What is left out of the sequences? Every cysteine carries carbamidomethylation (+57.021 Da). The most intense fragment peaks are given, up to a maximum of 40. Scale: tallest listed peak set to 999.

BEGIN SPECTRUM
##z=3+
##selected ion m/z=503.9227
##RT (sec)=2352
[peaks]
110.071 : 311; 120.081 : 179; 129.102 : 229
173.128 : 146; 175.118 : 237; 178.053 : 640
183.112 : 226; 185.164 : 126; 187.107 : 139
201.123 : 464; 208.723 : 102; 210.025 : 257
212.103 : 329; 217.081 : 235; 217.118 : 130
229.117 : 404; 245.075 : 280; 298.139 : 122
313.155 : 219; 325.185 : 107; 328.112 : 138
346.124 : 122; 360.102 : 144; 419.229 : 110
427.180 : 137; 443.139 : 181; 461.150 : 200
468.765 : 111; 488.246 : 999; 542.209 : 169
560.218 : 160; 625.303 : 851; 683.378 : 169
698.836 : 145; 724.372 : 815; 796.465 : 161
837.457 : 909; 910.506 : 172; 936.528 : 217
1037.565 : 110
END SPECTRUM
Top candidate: IDEDTVIVHPSER - 0.99
Mods: none
Calculated monoisotopic mass: 1508.7471 Da
Mass error: -0.5 ppm
Matched intensity: 64%
From protein: DNA 3'-5' helicase (RAM_43870, A0A9R0P6W7)
Protein positions: 133-145
Organism: Amycolatopsis mediterranei
Stretches of unproven order: E3-D4, P10-E12
Fragment ions: y4 = 488.246, y7 = 837.457, y5 = 625.303, y6 = 724.372, a2 = 201.123, b2 = 229.117, Imm-H = 110.071, internal DE = 245.075, y1 = 175.118, internal DT = 217.081, y5++ = 313.155, y8 = 936.528, internal DEDT = 461.150, y12++ = 698.836, internal DED = 360.102, internal EDT-H2O = 328.112, internal EDT = 346.124, y8++ = 468.765, y7++ = 419.229, y9 = 1037.565

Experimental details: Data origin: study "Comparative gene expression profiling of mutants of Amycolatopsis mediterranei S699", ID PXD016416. The sample was sourced from Amycolatopsis mediterranei S699. Enzymatic digestion was performed using trypsin. Spectra from Q Exactive.